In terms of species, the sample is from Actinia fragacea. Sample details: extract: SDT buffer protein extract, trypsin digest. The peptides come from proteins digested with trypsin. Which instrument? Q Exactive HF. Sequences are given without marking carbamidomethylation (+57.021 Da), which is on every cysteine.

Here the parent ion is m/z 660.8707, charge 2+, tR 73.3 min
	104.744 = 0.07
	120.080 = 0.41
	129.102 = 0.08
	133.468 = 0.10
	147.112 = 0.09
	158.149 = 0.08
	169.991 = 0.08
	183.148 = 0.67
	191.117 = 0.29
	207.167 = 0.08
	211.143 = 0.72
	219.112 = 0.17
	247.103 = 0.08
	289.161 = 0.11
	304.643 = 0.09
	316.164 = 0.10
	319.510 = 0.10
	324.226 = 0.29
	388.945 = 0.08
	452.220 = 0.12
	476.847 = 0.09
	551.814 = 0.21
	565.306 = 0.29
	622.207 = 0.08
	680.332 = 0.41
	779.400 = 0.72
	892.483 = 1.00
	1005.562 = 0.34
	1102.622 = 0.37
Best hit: AFPLLVDLYNR
Chance of being right: 0.99
PTMs: none
Formula: C63H97N15O16
Calculated monoisotopic mass: 1319.7238 Da
Error: +2.3 ppm
Backbone bonds with an ion: 8 of 10
Protein: Hematopoietic prostaglandin D synthase-like isoform X1 (LOC116306881, A0A6P8J0A8)
Protein positions: 183-193
Measured neutral mass: 1319.727 Da
Residues the ladder does not order: A1-F2, N10-R11
Annotated peaks: {"Imm-F": 120.08, "int. PL-CO": 183.15, "a2": 191.12, "int. PL": 211.14, "b2": 219.11, "y2": 289.16, "b3": 316.16, "int. PLL": 324.23, "y3": 452.22, "y9++": 551.81, "y4": 565.31, "y5": 680.33, "y6": 779.40, "y7": 892.48, "y8": 1005.56, "y9": 1102.62}